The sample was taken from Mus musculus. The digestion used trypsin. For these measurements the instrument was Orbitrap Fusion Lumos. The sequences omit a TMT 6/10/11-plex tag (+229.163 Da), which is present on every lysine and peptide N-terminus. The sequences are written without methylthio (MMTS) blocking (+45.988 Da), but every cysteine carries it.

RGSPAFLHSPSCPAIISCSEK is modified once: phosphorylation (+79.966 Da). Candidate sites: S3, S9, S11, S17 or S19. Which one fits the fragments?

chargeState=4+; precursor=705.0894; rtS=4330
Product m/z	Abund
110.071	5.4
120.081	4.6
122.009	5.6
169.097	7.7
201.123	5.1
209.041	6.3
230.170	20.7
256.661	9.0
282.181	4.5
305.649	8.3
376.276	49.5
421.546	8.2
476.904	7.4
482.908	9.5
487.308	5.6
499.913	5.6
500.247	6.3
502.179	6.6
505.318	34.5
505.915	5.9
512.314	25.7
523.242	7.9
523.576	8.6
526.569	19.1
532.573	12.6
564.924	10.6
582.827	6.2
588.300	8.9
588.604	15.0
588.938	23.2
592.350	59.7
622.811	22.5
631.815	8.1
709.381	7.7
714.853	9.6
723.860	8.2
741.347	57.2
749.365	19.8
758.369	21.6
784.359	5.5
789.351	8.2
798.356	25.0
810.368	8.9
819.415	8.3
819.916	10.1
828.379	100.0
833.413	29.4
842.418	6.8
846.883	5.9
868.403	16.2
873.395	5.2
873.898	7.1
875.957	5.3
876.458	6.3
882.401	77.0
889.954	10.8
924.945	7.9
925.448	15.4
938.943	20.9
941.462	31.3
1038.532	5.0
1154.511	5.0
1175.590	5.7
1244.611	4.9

Modification site S3, peptide RGS[Phospho]PAFLHSPSCPAIISCSEK. For b3(2+) at 305.649, b8(2+) at 588.300 and b6 at 925.448, S3 gives a match and placement on S9 gives none. The ions b3(2+) at 305.649, b8(2+) at 588.300 and b6 at 925.448 fit S3 and not S11. The site that agrees with y5 at 828.379, b14(2+) at 882.401 and y6 at 941.462 is S3 and not S17.

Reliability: 0.99
Assigned peaks: {"imm H": 110.071, "imm F": 120.081, "int. PA": 169.097, "int. IS": 201.123, "whole tag": 230.170, "b3-98(2+)": 256.661, "int. PAI": 282.181, "b3(2+)": 305.649, "y1": 376.276, "b9(3+)": 421.546, "b11(3+)": 482.908, "y2-18": 487.308, "int. PSCPA": 502.179, "y2": 505.318, "b3-98": 512.314, "b12(3+)": 532.573, "b13(3+)": 564.924, "b9-98(2+)": 582.827, "b8(2+)": 588.300, "b14(3+)": 588.604, "b14(3+) isotope": 588.938, "y3": 592.350, "b9-18(2+)": 622.811, "b9(2+)": 631.815, "b11-18(2+)": 714.853, "b11(2+)": 723.860, "y4": 741.347, "b12-98(2+)": 749.365, "b12-18(2+)": 789.351, "b12(2+)": 798.356, "y5-18": 810.368, "y5": 828.379, "b14-98(2+)": 833.413, "b13(2+)": 846.883, "b14-18(2+)": 873.395, "b14-18(2+) isotope": 873.898, "b14(2+)": 882.401, "b15-98(2+)": 889.954, "b6": 925.448, "b15(2+)": 938.943, "y6": 941.462, "b7": 1038.532, "b8": 1175.590, "b9-18": 1244.611}